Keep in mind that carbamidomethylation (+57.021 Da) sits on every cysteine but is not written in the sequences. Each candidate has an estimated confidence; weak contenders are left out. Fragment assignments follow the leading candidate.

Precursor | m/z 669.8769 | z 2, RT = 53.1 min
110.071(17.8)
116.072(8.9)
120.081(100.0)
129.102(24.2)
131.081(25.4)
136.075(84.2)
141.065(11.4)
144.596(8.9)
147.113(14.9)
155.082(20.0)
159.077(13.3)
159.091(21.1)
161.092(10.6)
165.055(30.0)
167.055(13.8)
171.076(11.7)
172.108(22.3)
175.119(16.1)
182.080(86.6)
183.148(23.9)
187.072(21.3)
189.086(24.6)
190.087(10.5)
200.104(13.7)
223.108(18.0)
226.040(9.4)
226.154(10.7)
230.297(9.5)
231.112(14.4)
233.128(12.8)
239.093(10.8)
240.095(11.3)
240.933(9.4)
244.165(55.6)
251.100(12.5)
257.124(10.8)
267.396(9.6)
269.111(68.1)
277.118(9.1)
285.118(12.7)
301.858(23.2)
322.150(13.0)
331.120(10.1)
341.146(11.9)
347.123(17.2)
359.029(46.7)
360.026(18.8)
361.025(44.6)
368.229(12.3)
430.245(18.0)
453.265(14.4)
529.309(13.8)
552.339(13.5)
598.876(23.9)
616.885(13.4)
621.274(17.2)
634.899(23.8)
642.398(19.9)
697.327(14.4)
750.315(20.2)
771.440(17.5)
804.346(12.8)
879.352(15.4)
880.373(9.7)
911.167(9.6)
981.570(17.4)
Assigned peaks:
| m/z | ion |
|---|---|
| 244.165 | y2 |
| 129.102 | y1-H2O |
| 172.108 | a2 |
| 159.091 | Imm-W |
| 642.398 | y5 |
| 430.245 | y3 |
| 771.440 | y6 |
| 981.570 | y8 |
| 147.113 | y1 |
| 529.309 | y4 |
| 200.104 | b2 |
| 341.146 | b4-NH3 |
| 240.095 | b3-NH3 |
| 257.124 | b3 |
| 226.154 | y2-H2O |
Best candidate: QAGTPLEIVWPK
Confidence in the match: firm
Modifications: none; Elemental formula: C63H99N15O17; Error: +3.7 ppm; Share of listed intensity explained: 20%; Cleavages seen: 9 of 11; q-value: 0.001

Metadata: Enzymatic digestion was performed using trypsin. MS/MS on Q Exactive, fragmentation by HCD.